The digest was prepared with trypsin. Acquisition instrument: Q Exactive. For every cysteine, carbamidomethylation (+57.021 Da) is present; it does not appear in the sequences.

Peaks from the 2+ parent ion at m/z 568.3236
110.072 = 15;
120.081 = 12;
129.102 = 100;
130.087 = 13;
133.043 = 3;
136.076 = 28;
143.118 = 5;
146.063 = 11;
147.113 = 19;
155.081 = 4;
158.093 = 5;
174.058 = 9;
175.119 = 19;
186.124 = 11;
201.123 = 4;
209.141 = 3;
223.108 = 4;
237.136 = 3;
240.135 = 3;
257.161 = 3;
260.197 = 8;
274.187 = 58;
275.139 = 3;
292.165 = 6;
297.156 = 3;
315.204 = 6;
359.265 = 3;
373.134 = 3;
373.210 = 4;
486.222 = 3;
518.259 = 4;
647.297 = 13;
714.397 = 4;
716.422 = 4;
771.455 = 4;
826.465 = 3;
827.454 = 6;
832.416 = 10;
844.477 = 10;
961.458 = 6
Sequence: YKQEDIVLK
Assignment confidence: firm, 99%
Modified residues: none
Formula: C52H86N12O16
Calculated monoisotopic mass: 1134.6285 Da
Precursor error: +3.7 ppm
Intensity explained: 48%
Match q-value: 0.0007
Observed mass: 1134.633 Da
Order not fixed by the main ion series: Y1-K2, D5-I6
Peak annotations:
  129.102 y1-18
  130.087 y1-17
  136.076 Imm-Y
  147.113 y1
  260.197 y2
  275.139 b4^2
  292.165 b2
  359.265 y3
  373.134 internal-QED
  486.222 internal-QEDI
  716.422 y6
  826.465 y7-18
  827.454 y7-17
  844.477 y7